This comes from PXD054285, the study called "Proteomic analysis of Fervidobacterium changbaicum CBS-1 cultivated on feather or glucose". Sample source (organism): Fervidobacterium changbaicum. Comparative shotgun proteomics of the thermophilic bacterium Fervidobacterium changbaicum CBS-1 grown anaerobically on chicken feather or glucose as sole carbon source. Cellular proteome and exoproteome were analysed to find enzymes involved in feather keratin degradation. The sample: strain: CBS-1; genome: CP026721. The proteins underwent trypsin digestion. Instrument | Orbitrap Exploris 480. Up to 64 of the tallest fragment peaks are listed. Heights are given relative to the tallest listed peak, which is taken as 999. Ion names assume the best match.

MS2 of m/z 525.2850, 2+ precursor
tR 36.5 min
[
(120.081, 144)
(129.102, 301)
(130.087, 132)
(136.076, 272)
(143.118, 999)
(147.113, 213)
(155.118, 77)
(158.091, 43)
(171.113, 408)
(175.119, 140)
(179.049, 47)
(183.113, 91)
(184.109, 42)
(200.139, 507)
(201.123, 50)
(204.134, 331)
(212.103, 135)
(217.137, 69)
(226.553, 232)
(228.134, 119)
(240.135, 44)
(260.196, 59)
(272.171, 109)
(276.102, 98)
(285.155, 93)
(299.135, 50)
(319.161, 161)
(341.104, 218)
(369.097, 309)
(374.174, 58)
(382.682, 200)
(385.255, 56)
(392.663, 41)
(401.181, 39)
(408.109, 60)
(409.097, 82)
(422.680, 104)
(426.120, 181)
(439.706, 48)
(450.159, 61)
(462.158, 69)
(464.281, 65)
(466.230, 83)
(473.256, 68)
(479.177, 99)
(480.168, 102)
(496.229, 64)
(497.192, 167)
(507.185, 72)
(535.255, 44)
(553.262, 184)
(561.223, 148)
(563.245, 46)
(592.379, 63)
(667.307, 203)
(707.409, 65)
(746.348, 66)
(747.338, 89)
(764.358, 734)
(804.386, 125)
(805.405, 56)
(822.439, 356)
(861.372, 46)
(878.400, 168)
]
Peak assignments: y1 147.113 | y2 260.196 | y4 464.281 | y5 592.379 | y6 707.409 | y7 822.439 | b2 228.134 | y1-H2O 129.102 | y1-NH3 130.087 | y7-NH3 805.405 | a2 200.139 | imm F 120.081
Peptide call: NIDDKGFLK (0.90)
Chemical formula: C47H76N12O15; Calculated monoisotopic mass: 1048.5553 Da; Error: +0.1 ppm; Bonds covered: 6 of 8; Source protein: M42 family peptidase (CBS1_07220, A0AAE5XCM4); Protein positions: 71-79; Observed mass: 1048.555 Da; Specificity: one end was not made by the enzyme; Order taken from the database: N1-I2, G6-F7